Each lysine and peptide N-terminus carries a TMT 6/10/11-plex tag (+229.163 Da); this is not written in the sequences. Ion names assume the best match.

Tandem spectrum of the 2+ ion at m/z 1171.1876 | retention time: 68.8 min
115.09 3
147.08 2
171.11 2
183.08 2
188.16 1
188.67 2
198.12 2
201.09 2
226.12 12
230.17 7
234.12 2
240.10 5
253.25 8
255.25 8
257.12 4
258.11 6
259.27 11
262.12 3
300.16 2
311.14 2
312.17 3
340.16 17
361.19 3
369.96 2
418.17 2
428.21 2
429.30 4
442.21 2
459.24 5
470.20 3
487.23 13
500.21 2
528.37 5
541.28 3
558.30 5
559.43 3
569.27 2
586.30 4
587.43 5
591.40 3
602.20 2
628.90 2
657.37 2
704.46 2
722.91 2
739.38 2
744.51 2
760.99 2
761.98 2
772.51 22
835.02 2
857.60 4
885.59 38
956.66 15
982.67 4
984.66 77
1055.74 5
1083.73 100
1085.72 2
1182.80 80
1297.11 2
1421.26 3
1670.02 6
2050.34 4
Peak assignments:
147.08,y(2)
171.11,internal-VA
183.08,internal-AE-H2O
198.12,internal-PQ-CO
201.09,internal-AE
226.12,internal-PQ
230.17,whole tag
234.12,internal-NF-CO
257.12,y(3)-H2O
258.11,y(3)-NH3
262.12,internal-NF
300.16,internal-VAE
340.16,internal-PQN
361.19,internal-NFV
428.21,internal-VAEQ
487.23,internal-PQNF
559.43,a(1)
586.30,internal-PQNFV
587.43,b(1)
704.46,b(9)(2+)
744.51,a(3)
772.51,b(3)
835.02,b(11)(2+)
857.60,a(4)
885.59,b(4)
956.66,a(5)
984.66,b(5)
1055.74,a(6)
1083.73,b(6)
1182.80,b(7)
Call: KGQLVVVPQNFVVAEQAG
Match confidence: 0.99
PTMs: only the fixed ones | Theoretical neutral mass: 2340.3571 Da | Share of listed intensity explained: 79% | Backbone bonds with an ion: 9 of 17 | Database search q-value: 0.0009 | Observed mass: 2340.361 Da | Peptide ends: one end was not made by the enzyme | Stretches of unproven order: G2-Q3, P8-Q9, N10-F11, V12-Q16, A17-G18

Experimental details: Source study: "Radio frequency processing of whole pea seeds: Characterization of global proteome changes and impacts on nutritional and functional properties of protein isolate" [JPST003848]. The sample originates from Lathyrus oleraceus subsp. oleraceus. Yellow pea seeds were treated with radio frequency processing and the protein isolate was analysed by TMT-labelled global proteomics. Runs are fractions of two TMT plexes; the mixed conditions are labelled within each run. Sample details: material: seed protein isolate. Cleaved with trypsin. Instrument of acquisition: Q Exactive.